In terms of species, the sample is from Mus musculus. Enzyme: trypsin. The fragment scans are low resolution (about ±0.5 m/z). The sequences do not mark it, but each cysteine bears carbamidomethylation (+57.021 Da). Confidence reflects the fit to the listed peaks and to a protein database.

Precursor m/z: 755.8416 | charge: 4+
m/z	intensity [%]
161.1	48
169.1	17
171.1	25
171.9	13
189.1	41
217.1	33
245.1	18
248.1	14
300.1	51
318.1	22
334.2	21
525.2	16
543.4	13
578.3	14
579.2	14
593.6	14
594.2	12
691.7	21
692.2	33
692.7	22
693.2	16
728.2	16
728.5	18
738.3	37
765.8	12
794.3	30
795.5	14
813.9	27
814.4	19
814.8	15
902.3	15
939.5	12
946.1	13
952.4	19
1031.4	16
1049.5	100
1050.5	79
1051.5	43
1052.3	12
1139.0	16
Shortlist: {"TSELSVKSCESDAPFPVHPGTPECCTK": 0.90}
Monoisotopic mass: 3019.3362 Da
Precursor mass error: +0.4 ppm
Share of listed intensity explained: 52%
Bond coverage: 8 of 26
Organism: Mus musculus
Neutral mass: 3019.337 Da
Matched peaks: 1049.5 [y9]; 1050.5 [y9 13C]; 300.1 [b3-H2O]; 161.1 [a2]; 189.1 [b2]; 794.3 [y6]; 813.9 [y14(2+)]; 171.1 [b2-H2O]; 318.1 [b3]; 952.4 [y8]; 1031.4 [y9-H2O]; 525.2 [y9(2+)]; 795.5 [y6 13C]; 248.1 [y2]; 765.8 [y13(2+)]